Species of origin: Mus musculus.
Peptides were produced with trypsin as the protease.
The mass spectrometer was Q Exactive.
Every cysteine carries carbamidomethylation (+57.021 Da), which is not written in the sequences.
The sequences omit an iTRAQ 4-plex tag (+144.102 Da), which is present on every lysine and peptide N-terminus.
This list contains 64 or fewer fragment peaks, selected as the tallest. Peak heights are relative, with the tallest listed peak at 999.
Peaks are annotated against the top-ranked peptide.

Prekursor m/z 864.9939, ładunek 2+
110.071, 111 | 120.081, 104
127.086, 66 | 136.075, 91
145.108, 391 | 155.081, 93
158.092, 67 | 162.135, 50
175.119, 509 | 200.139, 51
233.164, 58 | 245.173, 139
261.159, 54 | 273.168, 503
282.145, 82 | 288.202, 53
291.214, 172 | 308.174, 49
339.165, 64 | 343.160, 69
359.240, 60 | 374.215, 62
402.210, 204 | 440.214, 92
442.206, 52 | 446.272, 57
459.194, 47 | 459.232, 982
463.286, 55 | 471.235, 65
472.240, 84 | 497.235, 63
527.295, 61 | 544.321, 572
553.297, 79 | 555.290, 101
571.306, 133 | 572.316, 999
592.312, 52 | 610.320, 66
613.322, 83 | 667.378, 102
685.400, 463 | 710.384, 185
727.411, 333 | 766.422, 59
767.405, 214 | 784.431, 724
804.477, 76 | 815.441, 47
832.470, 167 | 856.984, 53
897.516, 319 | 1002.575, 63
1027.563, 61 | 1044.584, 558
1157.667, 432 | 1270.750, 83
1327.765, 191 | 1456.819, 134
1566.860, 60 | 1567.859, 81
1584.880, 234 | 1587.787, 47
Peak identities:
175.119 → y(1)
288.202 → y(2)
359.240 → y(3)
446.272 → y(4)
727.411 → y(7)
784.431 → y(8)
897.516 → y(9)
1044.584 → y(10)
1157.667 → y(11)
1270.750 → y(12)
1327.765 → y(13)
1456.819 → y(14)
273.168 → b(1)
402.210 → b(2)
459.232 → b(3)
572.316 → b(4)
685.400 → b(5)
832.470 → b(6)
1002.575 → b(8)
158.092 → y(1)-NH3
710.384 → y(7)-NH3
766.422 → y(8)-H2O
767.405 → y(8)-NH3
1027.563 → y(10)-NH3
442.206 → b(3)-NH3
555.290 → b(4)-NH3
815.441 → b(6)-NH3
245.173 → a(1)
374.215 → a(2)
544.321 → a(4)
804.477 → a(6)
127.086 → int GP-CO
155.081 → int GP
233.164 → int IF-CO
261.159 → int IF
282.145 → int PPS
339.165 → int GPPS
343.160 → int PSSA
440.214 → int PPSSA
553.297 → int PPSSAI
120.081 → immonium F
145.108 → whole tag
Putative peptide: QEGIIFIGPPSSAIR - near certain, 99%
Mods: only the fixed ones
Elemental formula: C76[13C]3H129N20[15N]O22
Precursor error: +2.3 ppm
Bonds covered: 12 of 14
Protein: Methylcrotonoyl-CoA carboxylase subunit alpha, mitochondrial (Mccc1, Q99MR8)
Protein's organism: Mus musculus
Residues the ladder does not order: P9-S11